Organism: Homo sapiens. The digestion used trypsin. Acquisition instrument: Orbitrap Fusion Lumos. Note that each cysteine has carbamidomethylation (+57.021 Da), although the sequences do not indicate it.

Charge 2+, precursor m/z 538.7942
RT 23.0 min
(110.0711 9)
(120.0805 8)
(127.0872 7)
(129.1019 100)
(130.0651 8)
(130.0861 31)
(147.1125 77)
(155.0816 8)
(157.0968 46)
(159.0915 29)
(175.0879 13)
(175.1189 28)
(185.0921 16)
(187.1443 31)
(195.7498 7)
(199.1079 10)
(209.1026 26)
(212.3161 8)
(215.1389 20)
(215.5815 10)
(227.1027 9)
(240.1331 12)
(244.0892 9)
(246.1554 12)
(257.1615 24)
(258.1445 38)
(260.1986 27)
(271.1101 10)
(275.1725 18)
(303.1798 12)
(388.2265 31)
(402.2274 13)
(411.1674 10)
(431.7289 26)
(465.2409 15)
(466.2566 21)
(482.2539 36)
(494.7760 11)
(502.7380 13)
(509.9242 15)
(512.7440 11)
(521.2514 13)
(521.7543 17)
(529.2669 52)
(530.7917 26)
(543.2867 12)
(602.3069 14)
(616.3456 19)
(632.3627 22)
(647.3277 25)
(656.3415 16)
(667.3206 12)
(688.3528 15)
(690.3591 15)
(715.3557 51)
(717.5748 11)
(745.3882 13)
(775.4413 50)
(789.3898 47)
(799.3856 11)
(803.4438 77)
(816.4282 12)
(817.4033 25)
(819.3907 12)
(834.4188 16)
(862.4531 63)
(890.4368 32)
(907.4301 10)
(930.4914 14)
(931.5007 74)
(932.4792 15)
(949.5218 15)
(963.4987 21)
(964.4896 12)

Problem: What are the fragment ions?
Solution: y1 +K (147.1125), y2 +L (260.1986), y5 +EEE (647.3277), y7 +SK (862.4531), y7^2 (431.7289), y8 +T (963.4987), y8^2 (482.2539), b2 +LT (215.1389), b6 (688.3528), b7 +E (817.4033), b8 +L (930.4914), y1-18 (129.1019), y1-17 (130.0861), b7-18 (799.3856), a2 (187.1443)

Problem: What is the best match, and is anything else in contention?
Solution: LTSKEEELK (high)